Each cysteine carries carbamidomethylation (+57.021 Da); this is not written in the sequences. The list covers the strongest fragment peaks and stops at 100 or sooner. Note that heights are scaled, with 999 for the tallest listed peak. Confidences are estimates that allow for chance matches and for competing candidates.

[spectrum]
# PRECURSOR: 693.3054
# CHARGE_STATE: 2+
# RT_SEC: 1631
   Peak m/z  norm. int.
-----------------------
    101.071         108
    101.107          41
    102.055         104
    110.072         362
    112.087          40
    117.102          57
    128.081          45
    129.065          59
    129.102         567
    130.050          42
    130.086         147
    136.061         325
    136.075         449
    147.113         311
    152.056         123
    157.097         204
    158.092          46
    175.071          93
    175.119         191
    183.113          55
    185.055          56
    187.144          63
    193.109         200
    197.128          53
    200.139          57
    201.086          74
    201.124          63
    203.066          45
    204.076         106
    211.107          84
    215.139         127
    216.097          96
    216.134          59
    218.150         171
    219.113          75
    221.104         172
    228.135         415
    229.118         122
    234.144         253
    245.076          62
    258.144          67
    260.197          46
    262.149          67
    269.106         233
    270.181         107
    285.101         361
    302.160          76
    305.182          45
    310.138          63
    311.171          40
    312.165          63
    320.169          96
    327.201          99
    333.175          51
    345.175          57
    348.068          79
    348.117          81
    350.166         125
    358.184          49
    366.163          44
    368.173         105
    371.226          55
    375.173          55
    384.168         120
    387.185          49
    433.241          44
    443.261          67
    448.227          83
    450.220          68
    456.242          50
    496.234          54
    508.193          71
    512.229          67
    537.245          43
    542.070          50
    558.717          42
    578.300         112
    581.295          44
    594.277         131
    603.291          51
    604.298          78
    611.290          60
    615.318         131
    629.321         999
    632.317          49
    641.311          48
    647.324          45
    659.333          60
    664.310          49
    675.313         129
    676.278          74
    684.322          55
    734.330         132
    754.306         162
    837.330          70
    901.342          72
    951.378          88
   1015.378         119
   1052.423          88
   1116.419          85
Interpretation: GVLTNM[Oxidation]CGSSESK
Estimated probability: 0.99
Chemical formula: C53H92N16O23S2; Explained intensity: 25%; Bonds covered: 10 of 12; Source protein: Fatty acyl-CoA reductase (fard-1, Q9TZL9); Position in protein: 261-273
Ions assigned:
* 147.113 = y1 +K
* 234.144 = y2 +S
* 450.220 = y4 +SE
* 537.245 = y5 +S
* 594.277 = y6 +G
* 754.306 = y7 +C
* 901.342 = y8 +M[Oxidation]
* 1015.378 = y9 +N
* 508.193 = y9²⁺
* 1116.419 = y10 +T
* 558.717 = y10²⁺
* 157.097 = b2 +GV
* 270.181 = b3 +L
* 371.226 = b4 +T
* 632.317 = b6 +NM[Oxidation]
* 130.086 = y1-NH3
* 216.134 = y2-H2O
* 345.175 = y3-H2O
* 951.378 = y9-CH4SO
* 1052.423 = y10-CH4SO
* 129.102 = a2
* 101.107 = imm. K
* 102.055 = imm. E

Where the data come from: Organisms in this study: Caenorhabditis elegans and Homo sapiens. The sample was digested using trypsin. Note that the data were acquired on Q Exactive HF with HCD fragmentation.